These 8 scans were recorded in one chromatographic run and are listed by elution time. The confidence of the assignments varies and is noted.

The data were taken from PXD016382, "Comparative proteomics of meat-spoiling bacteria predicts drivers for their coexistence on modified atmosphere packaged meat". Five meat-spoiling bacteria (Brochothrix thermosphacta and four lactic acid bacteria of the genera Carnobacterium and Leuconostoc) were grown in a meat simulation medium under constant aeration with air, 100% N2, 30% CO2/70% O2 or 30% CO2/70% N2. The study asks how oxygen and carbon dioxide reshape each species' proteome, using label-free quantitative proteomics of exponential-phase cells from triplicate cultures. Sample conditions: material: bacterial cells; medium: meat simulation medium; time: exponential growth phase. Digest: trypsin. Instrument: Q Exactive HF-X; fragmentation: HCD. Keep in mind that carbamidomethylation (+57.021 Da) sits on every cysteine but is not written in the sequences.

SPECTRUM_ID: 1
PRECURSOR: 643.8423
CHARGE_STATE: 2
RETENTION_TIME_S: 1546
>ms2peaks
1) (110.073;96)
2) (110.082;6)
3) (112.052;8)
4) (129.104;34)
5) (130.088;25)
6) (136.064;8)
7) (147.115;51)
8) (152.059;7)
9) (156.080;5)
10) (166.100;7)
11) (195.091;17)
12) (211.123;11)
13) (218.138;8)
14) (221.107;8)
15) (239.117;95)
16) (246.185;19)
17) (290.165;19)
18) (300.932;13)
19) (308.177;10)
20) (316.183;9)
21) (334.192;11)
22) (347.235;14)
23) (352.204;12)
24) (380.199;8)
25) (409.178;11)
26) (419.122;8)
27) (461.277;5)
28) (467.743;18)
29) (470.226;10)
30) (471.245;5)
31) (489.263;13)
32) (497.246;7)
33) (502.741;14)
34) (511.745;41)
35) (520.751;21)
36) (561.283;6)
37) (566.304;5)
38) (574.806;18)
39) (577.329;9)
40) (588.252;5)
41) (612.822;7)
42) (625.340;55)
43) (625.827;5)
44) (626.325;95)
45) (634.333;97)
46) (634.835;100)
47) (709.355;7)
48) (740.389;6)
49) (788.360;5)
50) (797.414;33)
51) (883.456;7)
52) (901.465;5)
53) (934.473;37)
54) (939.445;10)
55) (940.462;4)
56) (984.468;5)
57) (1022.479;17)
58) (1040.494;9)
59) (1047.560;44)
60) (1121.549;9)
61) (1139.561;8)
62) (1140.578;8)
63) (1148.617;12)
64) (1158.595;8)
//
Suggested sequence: HTLHGYTETVK at M+1 [high, 99%]
Theoretical neutral mass: 1284.6463 Da
Intensity explained: 72%
Marked peaks: 110.073 [immonium H], 129.104 [y1-H2O], 130.088 [y1-NH3], 147.115 [y1], 195.091 [int. HG], 211.123 [a2], 221.107 [b2-H2O], 239.117 [b2], 246.185 [y2], 308.177 [int. LHG], 334.192 [b3-H2O], 347.235 [y3], 352.204 [b3], 467.743 [y8 2+], 470.226 [b8 2+], 471.245 [int. LHGY], 489.263 [b4], 511.745 [b9-H2O 2+], 520.751 [b9 2+], 561.283 [b10-H2O 2+], 574.806 [y10 2+], 577.329 [y5], 634.333 [precursor-H2O 2+], 634.835 [precursor-H2O 2+ iso1], 709.355 [b6], 740.389 [y6], 797.414 [y7], 934.473 [y8], 939.445 [b8], 1022.479 [b9-H2O], 1040.494 [b9], 1047.560 [y9], 1121.549 [b10-H2O], 1139.561 [b10], 1148.617 [y10]

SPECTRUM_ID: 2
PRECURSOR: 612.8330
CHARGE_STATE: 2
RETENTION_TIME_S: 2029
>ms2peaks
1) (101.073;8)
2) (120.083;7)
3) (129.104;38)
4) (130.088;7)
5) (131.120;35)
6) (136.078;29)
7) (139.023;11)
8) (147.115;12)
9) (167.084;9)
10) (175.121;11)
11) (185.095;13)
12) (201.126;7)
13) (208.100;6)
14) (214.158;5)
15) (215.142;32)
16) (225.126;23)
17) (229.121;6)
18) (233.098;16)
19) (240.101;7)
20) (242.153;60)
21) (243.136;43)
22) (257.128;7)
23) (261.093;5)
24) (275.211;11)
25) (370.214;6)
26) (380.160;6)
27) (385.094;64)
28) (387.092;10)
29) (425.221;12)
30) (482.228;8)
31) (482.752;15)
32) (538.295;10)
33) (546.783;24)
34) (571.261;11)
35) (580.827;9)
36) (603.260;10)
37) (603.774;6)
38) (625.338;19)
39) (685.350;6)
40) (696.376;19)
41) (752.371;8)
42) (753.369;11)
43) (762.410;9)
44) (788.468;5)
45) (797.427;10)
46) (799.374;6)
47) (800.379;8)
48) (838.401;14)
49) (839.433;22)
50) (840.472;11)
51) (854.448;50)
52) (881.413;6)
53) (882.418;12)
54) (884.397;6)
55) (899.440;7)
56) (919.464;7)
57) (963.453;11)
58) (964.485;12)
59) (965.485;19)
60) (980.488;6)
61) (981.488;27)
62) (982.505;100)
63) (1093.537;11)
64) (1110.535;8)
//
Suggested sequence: IQQGTASLSYR at M+1 [high, 99%]
Theoretical neutral mass: 1222.6306 Da
Intensity explained: 42%
Marked peaks: 101.073 [immonium Q], 136.078 [immonium Y], 175.121 [y1], 201.126 [int. SL], 214.158 [a2], 225.126 [b2-NH3], 242.153 [b2], 257.128 [int. QQ], 370.214 [b3], 425.221 [y3], 482.752 [y9-H2O 2+], 546.783 [y10-H2O 2+], 625.338 [y5], 696.376 [y6], 797.427 [y7], 854.448 [y8], 965.485 [y9-NH3], 982.505 [y9], 1093.537 [y10-NH3]

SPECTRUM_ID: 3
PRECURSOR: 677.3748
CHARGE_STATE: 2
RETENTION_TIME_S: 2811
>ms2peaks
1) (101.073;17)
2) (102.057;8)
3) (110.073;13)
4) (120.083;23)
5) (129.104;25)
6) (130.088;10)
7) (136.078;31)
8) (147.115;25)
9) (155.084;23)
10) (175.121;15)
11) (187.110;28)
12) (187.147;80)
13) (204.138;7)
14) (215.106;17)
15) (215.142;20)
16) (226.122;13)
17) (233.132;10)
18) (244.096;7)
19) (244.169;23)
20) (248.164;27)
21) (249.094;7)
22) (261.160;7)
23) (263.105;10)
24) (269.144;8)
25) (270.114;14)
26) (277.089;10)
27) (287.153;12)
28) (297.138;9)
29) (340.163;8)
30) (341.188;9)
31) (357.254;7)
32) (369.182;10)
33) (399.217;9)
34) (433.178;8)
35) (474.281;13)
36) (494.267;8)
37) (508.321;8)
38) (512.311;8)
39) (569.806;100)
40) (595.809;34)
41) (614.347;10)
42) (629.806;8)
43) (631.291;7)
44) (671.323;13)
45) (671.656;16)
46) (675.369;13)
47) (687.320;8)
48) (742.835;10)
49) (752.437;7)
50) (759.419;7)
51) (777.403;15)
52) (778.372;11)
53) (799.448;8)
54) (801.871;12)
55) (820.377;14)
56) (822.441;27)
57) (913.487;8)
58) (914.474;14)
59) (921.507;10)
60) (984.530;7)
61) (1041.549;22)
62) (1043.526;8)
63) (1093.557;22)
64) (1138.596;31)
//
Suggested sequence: TIPGANYQFITK at M+1 [high, 99%]
Theoretical neutral mass: 1351.7136 Da
Intensity explained: 46%
Marked peaks: 101.073 [immonium Q], 120.083 [immonium F], 129.104 [y1-H2O], 130.088 [y1-NH3], 136.078 [immonium Y], 147.115 [y1], 187.147 [a2], 215.142 [b2], 226.122 [int. PGA], 248.164 [y2], 340.163 [int. PGAN], 508.321 [y4], 569.806 [y10 2+], 631.291 [int. PGANYQ], 799.448 [y6], 913.487 [y7], 984.530 [y8], 1041.549 [y9], 1138.596 [y10]

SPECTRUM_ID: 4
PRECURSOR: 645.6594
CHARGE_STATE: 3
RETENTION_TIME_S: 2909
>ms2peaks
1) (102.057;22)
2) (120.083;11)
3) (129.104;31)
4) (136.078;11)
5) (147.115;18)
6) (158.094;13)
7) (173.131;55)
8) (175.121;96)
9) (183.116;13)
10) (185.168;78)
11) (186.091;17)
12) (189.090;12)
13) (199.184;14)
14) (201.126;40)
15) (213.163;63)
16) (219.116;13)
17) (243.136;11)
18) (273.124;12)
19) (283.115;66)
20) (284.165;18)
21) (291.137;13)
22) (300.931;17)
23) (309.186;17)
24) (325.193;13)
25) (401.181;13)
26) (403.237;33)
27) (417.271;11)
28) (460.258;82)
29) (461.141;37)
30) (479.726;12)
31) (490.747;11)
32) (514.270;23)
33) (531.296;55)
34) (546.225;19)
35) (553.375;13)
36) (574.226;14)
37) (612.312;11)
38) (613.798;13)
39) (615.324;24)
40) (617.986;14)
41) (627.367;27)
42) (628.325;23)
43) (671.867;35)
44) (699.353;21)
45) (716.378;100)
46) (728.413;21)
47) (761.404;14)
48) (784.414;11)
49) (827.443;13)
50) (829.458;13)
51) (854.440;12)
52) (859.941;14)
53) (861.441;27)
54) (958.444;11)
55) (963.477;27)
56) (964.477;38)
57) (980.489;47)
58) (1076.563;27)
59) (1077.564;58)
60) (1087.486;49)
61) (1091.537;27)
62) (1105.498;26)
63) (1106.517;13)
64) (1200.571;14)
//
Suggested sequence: ESDM(+15.99)ILRDEIANAGLDR at M+1 [high, 99%]
Theoretical neutral mass: 1932.9211 Da
Intensity explained: 44%
Marked peaks: 102.057 [a1], 158.094 [y1-NH3], 175.121 [y1], 186.091 [int. AN], 189.090 [a2], 243.136 [int. EI], 273.124 [y2-NH3], 401.181 [int. RDE], 403.237 [y3], 460.258 [y4], 461.141 [b4-H2O], 479.726 [b8-H2O 2+], 514.270 [y5-NH3], 531.296 [y5], 574.226 [b5-H2O], 615.324 [y11 2+], 671.867 [y12 2+], 699.353 [y7-NH3], 716.378 [y7], 728.413 [y13 2+], 829.458 [y8], 958.444 [b8-H2O], 1087.486 [b9-H2O], 1105.498 [b9], 1200.571 [b10-H2O]

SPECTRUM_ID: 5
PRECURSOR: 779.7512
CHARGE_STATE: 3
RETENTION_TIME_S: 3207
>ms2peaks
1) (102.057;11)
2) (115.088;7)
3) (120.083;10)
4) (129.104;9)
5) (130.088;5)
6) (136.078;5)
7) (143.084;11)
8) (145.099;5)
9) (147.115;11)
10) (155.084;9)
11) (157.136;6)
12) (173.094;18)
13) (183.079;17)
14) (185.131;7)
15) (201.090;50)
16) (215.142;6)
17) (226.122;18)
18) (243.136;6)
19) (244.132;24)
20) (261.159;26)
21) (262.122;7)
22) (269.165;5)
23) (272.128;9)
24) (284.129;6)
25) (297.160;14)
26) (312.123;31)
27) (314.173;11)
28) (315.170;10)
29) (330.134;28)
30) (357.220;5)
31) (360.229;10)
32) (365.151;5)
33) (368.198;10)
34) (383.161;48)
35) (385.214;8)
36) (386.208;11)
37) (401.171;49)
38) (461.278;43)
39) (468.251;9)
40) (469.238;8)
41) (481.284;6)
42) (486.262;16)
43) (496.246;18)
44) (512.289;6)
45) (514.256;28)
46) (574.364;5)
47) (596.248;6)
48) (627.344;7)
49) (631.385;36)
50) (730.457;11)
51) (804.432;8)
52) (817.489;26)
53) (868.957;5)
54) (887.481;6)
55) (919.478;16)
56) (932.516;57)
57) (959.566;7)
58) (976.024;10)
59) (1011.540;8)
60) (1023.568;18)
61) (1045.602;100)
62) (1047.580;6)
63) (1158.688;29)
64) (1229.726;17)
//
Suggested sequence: AATAALTEGIDDALPM(+15.99)KVEYLK at M+1 [fairly high, 90%]
Theoretical neutral mass: 2335.1981 Da
Intensity explained: 23%
Marked peaks: 102.057 [immonium E], 115.088 [a2], 129.104 [y1-H2O], 130.088 [y1-NH3], 136.078 [immonium Y], 143.084 [b2], 147.115 [y1], 226.122 [b3-H2O], 244.132 [b3], 297.160 [b4-H2O], 315.170 [b4], 368.198 [b5-H2O], 386.208 [b5], 481.284 [b6-H2O], 512.289 [y8 2+], 804.432 [y14 2+], 868.957 [y15 2+], 887.481 [y16-CH4SO 2+], 919.478 [y16 2+], 959.566 [y8-CH4SO], 976.024 [y17 2+], 1011.540 [y18 2+], 1023.568 [y8]

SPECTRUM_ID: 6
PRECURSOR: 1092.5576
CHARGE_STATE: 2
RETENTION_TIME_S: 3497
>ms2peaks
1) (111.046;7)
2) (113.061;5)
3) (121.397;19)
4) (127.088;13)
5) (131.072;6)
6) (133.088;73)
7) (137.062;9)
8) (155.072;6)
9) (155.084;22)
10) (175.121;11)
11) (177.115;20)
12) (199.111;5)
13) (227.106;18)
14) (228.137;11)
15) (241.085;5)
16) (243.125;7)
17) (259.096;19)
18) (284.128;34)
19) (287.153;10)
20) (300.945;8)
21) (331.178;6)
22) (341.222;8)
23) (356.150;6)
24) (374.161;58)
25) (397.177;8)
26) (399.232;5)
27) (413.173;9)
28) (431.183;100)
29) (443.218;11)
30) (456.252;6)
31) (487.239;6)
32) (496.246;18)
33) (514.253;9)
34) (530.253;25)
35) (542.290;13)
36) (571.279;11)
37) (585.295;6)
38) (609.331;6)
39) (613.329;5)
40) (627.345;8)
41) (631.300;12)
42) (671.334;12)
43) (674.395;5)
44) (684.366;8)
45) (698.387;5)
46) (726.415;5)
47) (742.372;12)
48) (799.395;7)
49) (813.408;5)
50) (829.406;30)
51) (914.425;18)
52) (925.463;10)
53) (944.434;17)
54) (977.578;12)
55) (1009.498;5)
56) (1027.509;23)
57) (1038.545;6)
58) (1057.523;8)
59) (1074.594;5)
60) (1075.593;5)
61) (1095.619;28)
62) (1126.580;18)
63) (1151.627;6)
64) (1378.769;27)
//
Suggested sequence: ALEEVEAGDLVIDPTTVGPEE at M+1 [high, 99%]
Theoretical neutral mass: 2182.0529 Da
Intensity explained: 55%
Marked peaks: 127.088 [int. GP-CO], 155.084 [int. GP], 199.111 [int. PT], 227.106 [int. PE], 259.096 [y2-H2O], 284.128 [int. GPE], 356.150 [y3-H2O], 374.161 [y3], 399.232 [int. PTTV], 413.173 [y4-H2O], 431.183 [y4], 443.218 [b4], 456.252 [int. PTTVG], 530.253 [y5], 542.290 [b5], 631.300 [y6], 671.334 [b6], 742.372 [b7], 799.395 [b8], 829.406 [y8], 914.425 [b9], 944.434 [y9], 1009.498 [b10-H2O], 1027.509 [b10], 1057.523 [y10], 1126.580 [b11]

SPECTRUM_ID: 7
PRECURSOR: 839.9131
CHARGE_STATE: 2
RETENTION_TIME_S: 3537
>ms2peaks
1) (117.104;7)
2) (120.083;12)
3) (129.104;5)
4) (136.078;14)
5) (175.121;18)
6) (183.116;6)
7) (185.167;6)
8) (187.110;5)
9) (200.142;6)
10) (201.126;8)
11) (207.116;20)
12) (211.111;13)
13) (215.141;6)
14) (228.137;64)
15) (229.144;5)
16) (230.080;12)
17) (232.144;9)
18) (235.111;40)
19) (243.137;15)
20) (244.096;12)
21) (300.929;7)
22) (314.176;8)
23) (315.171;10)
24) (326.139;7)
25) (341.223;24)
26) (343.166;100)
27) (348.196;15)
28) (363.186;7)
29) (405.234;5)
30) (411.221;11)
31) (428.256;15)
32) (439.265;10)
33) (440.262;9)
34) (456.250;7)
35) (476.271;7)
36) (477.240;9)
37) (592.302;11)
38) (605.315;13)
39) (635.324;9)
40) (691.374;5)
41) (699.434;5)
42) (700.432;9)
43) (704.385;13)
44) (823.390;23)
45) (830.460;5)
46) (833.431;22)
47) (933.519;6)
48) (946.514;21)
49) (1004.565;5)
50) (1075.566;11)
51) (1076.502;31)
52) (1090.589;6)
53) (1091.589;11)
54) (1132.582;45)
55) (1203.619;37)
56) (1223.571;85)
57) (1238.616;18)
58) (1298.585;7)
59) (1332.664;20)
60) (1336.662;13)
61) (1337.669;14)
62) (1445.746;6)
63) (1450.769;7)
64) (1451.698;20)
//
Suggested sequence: INDIFN(-17.03)GVGMTEMVR [medium, 70%]; alternatively something else [very low, 30%]
Marked peaks: 120.083 [immonium F], 175.121 [y1], 200.142 [a2], 211.111 [b2-NH3], 228.137 [b2], 315.171 [a3], 326.139 [b3-NH3], 343.166 [b3], 405.234 [y3], 428.256 [a4], 456.250 [b4], 635.324 [y5], 823.390 [y7], 1076.502 [y10], 1223.571 [y11], 1336.662 [y12], 1337.669 [y12 iso1], 1451.698 [y13]

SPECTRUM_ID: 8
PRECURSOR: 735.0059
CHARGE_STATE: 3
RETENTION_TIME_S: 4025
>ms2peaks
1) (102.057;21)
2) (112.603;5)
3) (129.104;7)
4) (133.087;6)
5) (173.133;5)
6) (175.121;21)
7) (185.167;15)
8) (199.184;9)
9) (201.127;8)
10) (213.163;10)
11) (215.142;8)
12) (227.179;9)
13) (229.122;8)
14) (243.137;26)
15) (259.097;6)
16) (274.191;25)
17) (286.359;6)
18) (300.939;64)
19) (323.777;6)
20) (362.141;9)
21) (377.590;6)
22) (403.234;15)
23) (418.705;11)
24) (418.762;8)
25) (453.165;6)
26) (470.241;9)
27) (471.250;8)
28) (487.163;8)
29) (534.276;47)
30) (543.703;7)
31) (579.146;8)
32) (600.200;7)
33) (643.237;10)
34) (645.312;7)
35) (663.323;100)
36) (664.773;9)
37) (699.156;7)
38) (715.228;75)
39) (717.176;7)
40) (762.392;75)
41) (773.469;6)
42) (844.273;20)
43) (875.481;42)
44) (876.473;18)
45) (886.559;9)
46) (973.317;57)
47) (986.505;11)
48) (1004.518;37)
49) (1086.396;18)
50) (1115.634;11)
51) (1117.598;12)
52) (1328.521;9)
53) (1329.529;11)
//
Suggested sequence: VDM(+15.99)VDDEELLELVEMEVR + an aluminium ion in place of three protons (+23.958 Da) (site open) [fairly high, 90%]
Marked peaks: 102.057 [immonium E], 175.121 [y1], 185.167 [int. LV-CO], 199.184 [int. LL-CO], 201.127 [int. VE-CO], 213.163 [int. LV], 215.142 [int. EL-CO], 227.179 [int. LL], 229.122 [int. VE], 243.137 [int. EL], 259.097 [int. EE], 274.191 [y2], 362.141 [b3], 403.234 [y3], 471.250 [int. ELVE], 534.276 [y4], 600.200 [b5], 645.312 [y5-H2O], 663.323 [y5], 715.228 [b6], 762.392 [y6], 844.273 [b7], 875.481 [y7], 973.317 [b8], 986.505 [y8-H2O], 1004.518 [y8], 1086.396 [b9], 1117.598 [y9], 1328.521 [b11], 1329.529 [b11 iso1]